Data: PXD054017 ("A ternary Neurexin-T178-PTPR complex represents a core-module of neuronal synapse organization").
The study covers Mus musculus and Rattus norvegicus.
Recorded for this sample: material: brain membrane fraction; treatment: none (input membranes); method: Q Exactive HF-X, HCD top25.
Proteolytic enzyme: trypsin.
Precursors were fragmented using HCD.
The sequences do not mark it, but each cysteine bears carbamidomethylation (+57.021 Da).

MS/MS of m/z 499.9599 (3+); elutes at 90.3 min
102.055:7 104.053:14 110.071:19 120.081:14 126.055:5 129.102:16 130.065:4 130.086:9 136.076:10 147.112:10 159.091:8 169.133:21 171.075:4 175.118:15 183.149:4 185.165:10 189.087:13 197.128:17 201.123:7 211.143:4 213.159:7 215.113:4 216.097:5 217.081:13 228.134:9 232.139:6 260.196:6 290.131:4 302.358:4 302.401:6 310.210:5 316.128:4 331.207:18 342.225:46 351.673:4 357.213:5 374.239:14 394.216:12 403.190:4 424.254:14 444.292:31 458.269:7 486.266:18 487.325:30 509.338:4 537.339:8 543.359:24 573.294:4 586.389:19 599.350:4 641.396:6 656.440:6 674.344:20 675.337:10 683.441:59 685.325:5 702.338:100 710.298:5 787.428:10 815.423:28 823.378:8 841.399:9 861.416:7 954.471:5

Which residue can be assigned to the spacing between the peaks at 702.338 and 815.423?
Subtraction gives 113.085, which matches the residue mass of leucine or isoleucine (L/I) (113.084).

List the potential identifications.
#1 SELRSEIPVINLK (prob. 0.99)

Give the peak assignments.
147.112 is y1 +K, 260.196 is y2 +L, 374.239 is y3 +N, 487.325 is y4 +I, 586.389 is y5 +V, 683.441 is y6 +P, 342.225 is y6 2+, 641.396 is y11 2+, 217.081 is b2 +SE, 486.266 is b4 +LR, 573.294 is b5 +S, 702.338 is b6 +E, 351.673 is b6 2+, 815.423 is b7 +I, 129.102 is y1-H2O, 130.086 is y1-NH3, 357.213 is y3-NH3, 189.087 is a2, 458.269 is a4, 674.344 is a6, 787.428 is a7, 169.133 is internal-PV-CO, 183.149 is internal-IP-CO, 185.165 is internal-VI-CO, 197.128 is internal-PV, 211.143 is internal-IP, 213.159 is internal-VI, 228.134 is internal-IN, 310.210 is internal-IPV, 424.254 is internal-PVIN, 537.339 is internal-PVINL, 102.055 is imm. E, 675.337 is a6 iso1

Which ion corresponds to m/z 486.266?
m/z 486.266 is assigned as b4, that is, the first 4 residues (SELR), charge 1+.